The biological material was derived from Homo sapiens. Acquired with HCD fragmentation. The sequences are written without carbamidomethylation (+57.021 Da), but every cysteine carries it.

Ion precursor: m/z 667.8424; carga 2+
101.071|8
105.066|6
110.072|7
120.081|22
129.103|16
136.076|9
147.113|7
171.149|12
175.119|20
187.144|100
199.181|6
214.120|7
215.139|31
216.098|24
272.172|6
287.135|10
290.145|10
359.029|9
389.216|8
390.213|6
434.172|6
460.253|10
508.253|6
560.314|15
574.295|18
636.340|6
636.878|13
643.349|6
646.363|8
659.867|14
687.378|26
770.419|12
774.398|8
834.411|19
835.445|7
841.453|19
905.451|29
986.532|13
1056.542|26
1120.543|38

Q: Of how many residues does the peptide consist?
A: Peptide length = 12 residues.

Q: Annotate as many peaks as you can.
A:
mz,ion
175.119,y1 +R
290.145,y2 +D
389.216,y3 +V
460.253,y4 +A
574.295,y5 +N
687.378,y6 +L
834.411,y7 +M[+15.9949]
905.451,y8 +A
1120.543,y10 +SQ
215.139,b2 +TI
770.419,y7-CH4SO
841.453,y8-CH4SO
508.253,y9-H2O^2+
1056.542,y10-CH4SO
187.144,a2
216.098,int SQ
287.135,int SQA
434.172,int SQAM[+15.9949]
101.071,immonium Q

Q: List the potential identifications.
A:
1) TISQAM[+15.9949]LNAVDR: high

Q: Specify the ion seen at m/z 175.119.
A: You are looking at y1 at m/z 175.119, which corresponds to the last residue (R), charge 1+.